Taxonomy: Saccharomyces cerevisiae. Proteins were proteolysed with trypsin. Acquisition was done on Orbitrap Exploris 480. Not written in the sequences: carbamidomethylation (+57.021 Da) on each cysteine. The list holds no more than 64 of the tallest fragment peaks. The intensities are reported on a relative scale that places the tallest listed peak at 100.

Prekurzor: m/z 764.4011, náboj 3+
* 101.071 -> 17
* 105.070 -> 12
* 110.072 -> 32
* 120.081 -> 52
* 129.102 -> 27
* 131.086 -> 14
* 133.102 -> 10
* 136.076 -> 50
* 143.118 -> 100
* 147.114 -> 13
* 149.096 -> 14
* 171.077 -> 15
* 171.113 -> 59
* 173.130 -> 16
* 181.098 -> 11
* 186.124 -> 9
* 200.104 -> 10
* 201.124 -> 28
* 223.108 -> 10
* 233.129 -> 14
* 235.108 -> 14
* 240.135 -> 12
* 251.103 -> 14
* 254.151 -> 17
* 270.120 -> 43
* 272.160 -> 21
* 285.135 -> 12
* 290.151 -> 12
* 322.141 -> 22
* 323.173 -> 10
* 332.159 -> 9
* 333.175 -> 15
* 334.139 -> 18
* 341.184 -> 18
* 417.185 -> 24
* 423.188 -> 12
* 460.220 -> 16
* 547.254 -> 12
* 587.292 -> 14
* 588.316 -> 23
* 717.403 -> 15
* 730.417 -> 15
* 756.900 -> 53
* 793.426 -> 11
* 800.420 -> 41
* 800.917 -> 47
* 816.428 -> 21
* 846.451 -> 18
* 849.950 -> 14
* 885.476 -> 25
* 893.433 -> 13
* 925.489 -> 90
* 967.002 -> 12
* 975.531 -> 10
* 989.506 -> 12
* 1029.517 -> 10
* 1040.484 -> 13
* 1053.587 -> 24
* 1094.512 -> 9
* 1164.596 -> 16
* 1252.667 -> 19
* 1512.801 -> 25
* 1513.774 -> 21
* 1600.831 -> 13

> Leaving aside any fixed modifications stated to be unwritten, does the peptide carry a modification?
The answer is no.

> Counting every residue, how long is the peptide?
21 residues in total.

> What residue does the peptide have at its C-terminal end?
Asparagine [N].

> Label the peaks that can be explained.
- a2, 143.12
- y8, 925.49
- b2, 171.11
- y13²⁺, 756.90
- F immonium, 120.08
- Y immonium, 136.08
- y14²⁺ iso1, 800.92
- y2, 270.12
- y14²⁺, 800.42
- H immonium, 110.07
- y13, 1512.80
- y16²⁺, 885.48
- y9, 1053.59
- y3, 417.19
- internal PYAQK, 588.32
- internal SYA, 322.14
- b3, 272.16
- y11, 1252.67
- b4-H2O, 341.18
- Q immonium, 101.07
- b3-H2O, 254.15
- internal PYAQ, 460.22
- y10-NH3, 1164.60
- internal YA, 235.11
- y15²⁺, 849.95
- y5, 587.29
- internal SY, 251.10
- internal FH, 285.14
- internal TSYA, 423.19
- y17²⁺, 967.00
- internal AQ, 200.10
- internal SY-CO, 223.11
- internal PYA, 332.16

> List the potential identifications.
GITSYAVSPYAQKPLQGIFHN
Match probability: 99%
Could also be: n/a

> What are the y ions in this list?
y2, y3, y5, y8, y9, y11, y13, y14, y15, y16 and y17.

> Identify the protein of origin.
Cytochrome b-c1 complex subunit 8, mitochondrial (QCR8, P08525), residues 23 to 43.

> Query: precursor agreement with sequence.
With a calculated m/z of 764.3988, the error comes to +3.0 ppm.